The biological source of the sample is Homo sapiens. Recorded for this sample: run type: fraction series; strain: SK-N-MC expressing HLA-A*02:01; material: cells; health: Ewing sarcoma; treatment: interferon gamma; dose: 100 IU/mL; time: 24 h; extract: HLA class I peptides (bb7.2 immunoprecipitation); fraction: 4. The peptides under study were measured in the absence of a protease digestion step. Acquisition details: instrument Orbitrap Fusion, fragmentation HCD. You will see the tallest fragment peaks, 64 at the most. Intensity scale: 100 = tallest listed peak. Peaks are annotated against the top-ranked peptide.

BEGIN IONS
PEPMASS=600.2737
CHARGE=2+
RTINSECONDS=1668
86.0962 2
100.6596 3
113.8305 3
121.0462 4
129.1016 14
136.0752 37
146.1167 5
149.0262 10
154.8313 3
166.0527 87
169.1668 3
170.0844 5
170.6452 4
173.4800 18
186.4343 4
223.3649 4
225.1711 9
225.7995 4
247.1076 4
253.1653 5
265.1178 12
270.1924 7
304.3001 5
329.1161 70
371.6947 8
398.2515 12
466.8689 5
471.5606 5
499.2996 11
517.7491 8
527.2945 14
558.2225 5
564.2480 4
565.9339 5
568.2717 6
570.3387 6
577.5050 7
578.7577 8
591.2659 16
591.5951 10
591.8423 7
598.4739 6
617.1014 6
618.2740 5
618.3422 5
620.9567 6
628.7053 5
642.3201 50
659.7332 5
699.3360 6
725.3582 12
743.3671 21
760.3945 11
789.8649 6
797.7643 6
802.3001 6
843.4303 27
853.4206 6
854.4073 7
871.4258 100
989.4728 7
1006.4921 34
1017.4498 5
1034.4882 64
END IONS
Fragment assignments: y_1 166.0527, y_2 329.1161, y_4 558.2225, b_2 270.1924, b_3 398.2515, b_4 527.2945, b_5 642.3201, b_6 743.3671, b_7 871.4258, b_8 1034.4882, b_8++ 517.7491, y_2-CH4SO 265.1178, b_2-NH3 253.1653, b_6-H2O 725.3582, b_7-H2O 853.4206, b_7-NH3 854.4073, a_4 499.2996, a_7 843.4303, a_8 1006.4921, precursor-CH4SO++ 568.2717, precursor-H2O++ 591.2659, Imm-L/I 86.0962, Imm-Y 136.0752
Assignment: RLQEDTQYM[+15.9949] (0.99)
Modifications: oxidation on M9; Formula: C49H78N14O19S; Theoretical neutral mass: 1198.5288 Da; Error: +3.3 ppm; Intensity explained: 71%; Bond coverage: 7 of 8; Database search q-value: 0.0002; Protein match: DNA-binding protein RFX2 (RFX2, P48378)